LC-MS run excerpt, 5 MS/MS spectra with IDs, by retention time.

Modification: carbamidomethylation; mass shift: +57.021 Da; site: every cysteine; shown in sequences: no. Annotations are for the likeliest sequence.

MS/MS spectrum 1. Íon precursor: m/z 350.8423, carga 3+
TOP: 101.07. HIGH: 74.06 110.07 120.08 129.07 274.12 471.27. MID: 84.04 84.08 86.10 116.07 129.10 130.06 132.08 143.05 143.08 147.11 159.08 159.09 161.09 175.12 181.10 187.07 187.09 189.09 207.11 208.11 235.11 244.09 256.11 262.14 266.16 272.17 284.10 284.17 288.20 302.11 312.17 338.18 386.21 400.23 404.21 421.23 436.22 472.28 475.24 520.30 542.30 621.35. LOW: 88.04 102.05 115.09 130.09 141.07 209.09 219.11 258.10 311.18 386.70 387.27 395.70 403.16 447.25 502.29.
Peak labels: 74.06 -> y1 2+; 84.08 -> Imm-K-NH3; 88.04 -> Imm-D; 101.07 -> a2; 110.07 -> Imm-H; 129.07 -> b2; 129.10 -> y1-H2O; 130.09 -> y1-NH3; 147.11 -> y1; 159.09 -> Imm-W; 244.09 -> b3; 266.16 -> y2-H2O; 284.17 -> y2; 311.18 -> y5 2+; 338.18 -> internal-TVH; 395.70 -> y6-NH3 2+; 403.16 -> internal-DWT; 404.21 -> y6 2+; 421.23 -> y3; 475.24 -> internal-TVHH; 502.29 -> y4-H2O; 520.30 -> y4; 621.35 -> y5
ID: GADWTVHHK (99%)
Molecular formula: C47H67N15O13
Precursor mass error: +0.8 ppm
Intensity explained: 49%
Order not shown by the fragments: G1-A2

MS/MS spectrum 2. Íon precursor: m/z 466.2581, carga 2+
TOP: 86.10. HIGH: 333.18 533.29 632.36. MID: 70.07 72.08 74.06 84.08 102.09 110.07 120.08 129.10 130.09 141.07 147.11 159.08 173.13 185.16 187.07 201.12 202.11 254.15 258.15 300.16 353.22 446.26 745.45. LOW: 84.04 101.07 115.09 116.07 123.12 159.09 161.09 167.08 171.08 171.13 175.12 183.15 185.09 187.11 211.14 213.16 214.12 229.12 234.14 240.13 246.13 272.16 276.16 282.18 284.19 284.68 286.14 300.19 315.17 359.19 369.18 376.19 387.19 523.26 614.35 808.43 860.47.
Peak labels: 72.08 -> Imm-V; 84.04 -> Imm-E-H2O; 84.08 -> Imm-K-NH3; 86.10 -> Imm-L/I; 129.10 -> y1-H2O; 130.09 -> y1-NH3; 147.11 -> y1; 159.08 -> a2; 173.13 -> internal-SI-CO; 185.16 -> internal-LV-CO; 187.07 -> b2; 187.11 -> internal-VS; 201.12 -> internal-SI; 213.16 -> internal-LV; 229.12 -> internal-DL; 258.15 -> y2-H2O; 272.16 -> a3; 276.16 -> y2; 282.18 -> internal-LVS-H2O; 300.16 -> b3; 300.19 -> internal-LVS; 315.17 -> y3-H2O; 333.18 -> y3; 387.19 -> internal-SIGE; 446.26 -> y4; 533.29 -> y5; 614.35 -> y6-H2O; 632.36 -> y6; 745.45 -> y7; 860.47 -> y8
ID: ADLVSIGEK (99%)
Molecular formula: C40H70N10O15
Precursor mass error: -0.6 ppm
Intensity explained: 75%
Order not shown by the fragments: none

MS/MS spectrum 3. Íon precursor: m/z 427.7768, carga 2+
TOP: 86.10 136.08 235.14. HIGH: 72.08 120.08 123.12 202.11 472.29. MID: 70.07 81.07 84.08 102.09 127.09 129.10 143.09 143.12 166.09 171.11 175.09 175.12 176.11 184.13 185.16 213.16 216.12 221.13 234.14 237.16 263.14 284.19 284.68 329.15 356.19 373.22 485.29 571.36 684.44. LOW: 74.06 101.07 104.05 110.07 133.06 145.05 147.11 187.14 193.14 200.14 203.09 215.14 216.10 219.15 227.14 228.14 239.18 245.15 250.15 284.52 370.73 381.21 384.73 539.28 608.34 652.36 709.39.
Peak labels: 70.07 -> Imm-P; 72.08 -> Imm-V; 74.06 -> Imm-T; 86.10 -> Imm-L/I; 143.12 -> a2; 171.11 -> b2; 175.12 -> y1; 228.14 -> y4-NH3 2+; 284.19 -> b3; 356.19 -> y3-NH3; 373.22 -> y3; 472.29 -> y4; 571.36 -> y5; 684.44 -> y6
ID: GLLVVPTR (98%)
Molecular formula: C39H71N11O10
Precursor mass error: +0.6 ppm
Intensity explained: 31%
Order not shown by the fragments: G1-L2, P6-T7

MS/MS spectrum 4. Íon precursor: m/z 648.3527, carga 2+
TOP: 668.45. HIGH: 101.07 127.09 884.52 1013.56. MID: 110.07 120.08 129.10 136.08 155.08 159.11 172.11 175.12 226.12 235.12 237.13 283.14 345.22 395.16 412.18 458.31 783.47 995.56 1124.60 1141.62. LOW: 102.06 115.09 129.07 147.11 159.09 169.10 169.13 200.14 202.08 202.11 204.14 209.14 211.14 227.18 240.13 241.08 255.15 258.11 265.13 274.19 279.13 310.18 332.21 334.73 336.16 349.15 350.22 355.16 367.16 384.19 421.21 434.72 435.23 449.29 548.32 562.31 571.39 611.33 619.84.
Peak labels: 101.07 -> Imm-Q; 102.06 -> Imm-E; 127.09 -> a2; 155.08 -> b2; 175.12 -> y1; 211.14 -> internal-PL; 226.12 -> internal-PQ; 227.18 -> internal-LI; 255.15 -> a3; 258.11 -> internal-QE; 265.13 -> b3-H2O; 274.19 -> y2; 283.14 -> b3; 334.73 -> y6 2+; 345.22 -> y3; 355.16 -> internal-PQE; 384.19 -> a4; 395.16 -> b4-NH3; 412.18 -> b4; 458.31 -> y4; 562.31 -> y10-H2O 2+; 571.39 -> y5; 611.33 -> y11-NH3 2+; 619.84 -> y11 2+; 668.45 -> y6; 783.47 -> y7; 884.52 -> y8; 995.56 -> y9-H2O; 1013.56 -> y9; 1124.60 -> y10-NH3; 1141.62 -> y10
ID: GPQETDPLIAVR (99%)
Molecular formula: C56H94N16O19
Precursor mass error: +2.1 ppm
Intensity explained: 76%
Order not shown by the fragments: none

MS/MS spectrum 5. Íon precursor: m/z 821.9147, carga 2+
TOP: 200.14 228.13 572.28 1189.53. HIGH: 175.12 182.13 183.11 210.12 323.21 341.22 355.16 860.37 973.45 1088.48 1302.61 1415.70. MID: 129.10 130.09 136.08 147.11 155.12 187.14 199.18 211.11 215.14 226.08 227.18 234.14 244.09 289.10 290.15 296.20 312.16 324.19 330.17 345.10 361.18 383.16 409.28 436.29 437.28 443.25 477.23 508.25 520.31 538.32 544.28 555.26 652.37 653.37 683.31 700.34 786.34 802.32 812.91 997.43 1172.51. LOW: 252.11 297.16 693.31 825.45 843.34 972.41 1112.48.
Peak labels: 175.12 -> y1; 187.14 -> internal-LT-CO; 199.18 -> internal-IL-CO; 200.14 -> a2; 210.12 -> b2-H2O; 211.11 -> b2-NH3; 215.14 -> internal-LT; 227.18 -> internal-IL; 228.13 -> b2; 289.10 -> internal-CQ; 290.15 -> y2; 312.16 -> internal-LTD-H2O; 323.21 -> b3-H2O; 324.19 -> b3-NH3; 330.17 -> internal-LTD; 341.22 -> b3; 361.18 -> y3; 436.29 -> b4-H2O; 437.28 -> b4-NH3; 443.25 -> internal-ILTD; 538.32 -> b5-NH3; 555.26 -> y5-NH3; 572.28 -> y5; 683.31 -> y6-NH3; 700.34 -> y6; 812.91 -> p-H2O 2+; 843.34 -> y7-NH3; 860.37 -> y7; 973.45 -> y8; 1088.48 -> y9; 1172.51 -> y10-NH3; 1189.53 -> y10; 1302.61 -> y11; 1415.70 -> y12
ID: QVILTDLCQPNADR (99%)
Molecular formula: C68H115N21O24S
Precursor mass error: +0.2 ppm
Intensity explained: 77%
Order not shown by the fragments: Q1-V2, P10-N11

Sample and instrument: Protease: trypsin. Run on Q Exactive, fragmented with HCD.